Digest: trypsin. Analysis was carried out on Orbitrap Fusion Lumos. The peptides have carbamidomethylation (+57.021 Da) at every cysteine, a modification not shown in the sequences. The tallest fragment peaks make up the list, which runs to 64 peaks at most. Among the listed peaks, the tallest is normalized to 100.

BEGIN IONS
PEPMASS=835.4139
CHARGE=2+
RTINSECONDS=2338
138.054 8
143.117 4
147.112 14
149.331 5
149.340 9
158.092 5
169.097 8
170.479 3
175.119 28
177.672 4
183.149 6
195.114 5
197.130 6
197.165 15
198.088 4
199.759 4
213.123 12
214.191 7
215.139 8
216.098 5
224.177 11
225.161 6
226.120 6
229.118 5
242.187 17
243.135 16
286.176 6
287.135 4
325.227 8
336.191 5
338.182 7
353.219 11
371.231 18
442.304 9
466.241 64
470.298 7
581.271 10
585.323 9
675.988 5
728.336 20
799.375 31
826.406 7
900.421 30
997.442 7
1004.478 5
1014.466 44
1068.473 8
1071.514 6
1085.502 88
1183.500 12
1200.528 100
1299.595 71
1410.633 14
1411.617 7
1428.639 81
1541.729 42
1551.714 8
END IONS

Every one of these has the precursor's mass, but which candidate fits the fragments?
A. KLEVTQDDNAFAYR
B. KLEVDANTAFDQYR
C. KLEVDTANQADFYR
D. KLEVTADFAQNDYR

B
How many b and y ions does each candidate match? 9 for A, 17 for B, 12 for C and 9 for D.

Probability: 0.99
Peak identities:
158.092	y1-NH3+
175.119	y1+
198.088	int. NT-H2O
214.191	a2+
215.139	int. LE-CO
216.098	int. NT
224.177	b2-H2O+
225.161	b2-NH3+
229.118	int. EV
242.187	b2+
243.135	int. LE
287.135	int. ANT
338.182	y2+
353.219	b3-H2O+
371.231	b3+
442.304	a4+
466.241	y3+
470.298	b4+
581.271	y4+
585.323	b5+
728.336	y5+
799.375	y6+
826.406	prec-H2O++
900.421	y7+
997.442	y8-NH3+
1014.466	y8+
1068.473	y9-NH3+
1085.502	y9+
1183.500	y10-NH3+
1200.528	y10+
1299.595	y11+
1410.633	y12-H2O+
1411.617	y12-NH3+
1428.639	y12+
1541.729	y13+